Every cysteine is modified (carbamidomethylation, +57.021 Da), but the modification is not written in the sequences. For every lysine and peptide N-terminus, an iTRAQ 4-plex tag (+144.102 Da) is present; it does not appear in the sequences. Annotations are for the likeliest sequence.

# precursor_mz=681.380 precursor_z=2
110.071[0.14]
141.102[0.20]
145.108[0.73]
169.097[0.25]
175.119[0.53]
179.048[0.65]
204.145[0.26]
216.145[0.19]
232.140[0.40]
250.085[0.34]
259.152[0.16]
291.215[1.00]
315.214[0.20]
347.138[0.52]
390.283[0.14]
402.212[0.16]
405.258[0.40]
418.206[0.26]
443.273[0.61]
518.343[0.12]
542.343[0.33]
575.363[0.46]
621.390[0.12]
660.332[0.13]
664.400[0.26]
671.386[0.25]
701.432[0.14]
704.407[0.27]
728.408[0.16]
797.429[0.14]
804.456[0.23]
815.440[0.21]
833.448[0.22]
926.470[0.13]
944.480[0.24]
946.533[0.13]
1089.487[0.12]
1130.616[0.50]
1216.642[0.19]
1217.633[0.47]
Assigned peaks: 291.22 is y1+ +K, 405.26 is y2+ +N, 518.34 is y3+ +L, 575.36 is y4+ +G, 704.41 is y5+ +E, 833.45 is y6+ +E, 946.53 is y7+ +L, 1130.62 is y9+ +PS, 232.14 is b1+ +S, 815.44 is y6-H2O+, 204.15 is a1+, 145.11 is whole tag
Peptide call: SPSLEEGLNK (prob. 99%)
Modifications: only the fixed ones
Calculated mass: 1360.7442 Da
Bond coverage: 8 of 9
Organism: Mus musculus
Measured neutral mass: 1360.745 Da
Residues the ladder does not order: P2-S3

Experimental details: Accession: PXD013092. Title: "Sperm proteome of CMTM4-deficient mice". Source species: Mus musculus. Conditions of this sample: material: sperm; itraq mix: Cmtm4 knockout and wild type. The protease here was trypsin. Note that the instrument was Q Exactive.